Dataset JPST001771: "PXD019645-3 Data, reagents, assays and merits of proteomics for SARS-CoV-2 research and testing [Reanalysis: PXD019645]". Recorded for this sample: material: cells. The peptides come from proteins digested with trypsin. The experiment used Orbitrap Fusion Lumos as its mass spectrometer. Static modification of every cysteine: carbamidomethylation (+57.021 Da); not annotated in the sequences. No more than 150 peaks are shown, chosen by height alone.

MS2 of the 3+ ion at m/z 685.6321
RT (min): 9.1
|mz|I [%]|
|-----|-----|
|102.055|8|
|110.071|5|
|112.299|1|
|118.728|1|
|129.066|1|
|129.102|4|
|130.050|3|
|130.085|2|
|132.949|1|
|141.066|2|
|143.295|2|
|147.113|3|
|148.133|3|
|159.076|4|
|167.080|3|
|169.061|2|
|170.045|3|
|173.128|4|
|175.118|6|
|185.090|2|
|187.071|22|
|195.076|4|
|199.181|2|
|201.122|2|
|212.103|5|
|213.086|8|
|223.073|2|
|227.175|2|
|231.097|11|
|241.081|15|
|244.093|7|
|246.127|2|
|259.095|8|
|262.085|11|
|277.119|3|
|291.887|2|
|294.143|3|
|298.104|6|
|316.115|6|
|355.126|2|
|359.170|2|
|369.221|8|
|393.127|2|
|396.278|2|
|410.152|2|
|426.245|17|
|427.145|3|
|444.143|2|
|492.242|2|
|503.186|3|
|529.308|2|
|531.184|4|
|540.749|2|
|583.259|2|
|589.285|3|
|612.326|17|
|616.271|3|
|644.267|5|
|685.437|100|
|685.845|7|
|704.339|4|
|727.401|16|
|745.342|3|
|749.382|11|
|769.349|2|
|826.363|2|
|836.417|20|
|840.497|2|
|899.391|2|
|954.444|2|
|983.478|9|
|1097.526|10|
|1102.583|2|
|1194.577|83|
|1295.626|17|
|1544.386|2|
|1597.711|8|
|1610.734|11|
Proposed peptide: EEGEGEETPNFSHWGPPR, very strong, 99%
Chemical formula: C89H123N25O32 | Theoretical neutral mass: 2053.8766 Da | Mass error: -1.0 ppm | Matched intensity: 55% | Backbone bonds with an ion: 13 of 17 | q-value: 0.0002 | Precursor neutral mass: 2053.874 Da | Order not shown by the fragments: G5-E7
Assigned peaks:
* 102.055 = a1
* 110.071 = imm(H)
* 159.076 = int. EG-CO
* 169.061 = int. EG-H2O
* 175.118 = y1
* 187.071 = int. EG
* 212.103 = int. PN
* 231.097 = a2
* 241.081 = b2-H2O
* 244.093 = int. GEG
* 259.095 = b2
* 298.104 = b3-H2O
* 316.115 = b3
* 359.170 = int. PNF
* 369.221 = y3
* 426.245 = y4
* 427.145 = b4-H2O
* 492.242 = y8++
* 540.749 = y9-NH3++
* 583.259 = int. PNFSH
* 589.285 = y10-NH3++
* 612.326 = y5
* 749.382 = y6
* 836.417 = y7
* 983.478 = y8
* 1097.526 = y9
* 1194.577 = y10
* 1295.626 = y11
* 1610.734 = y14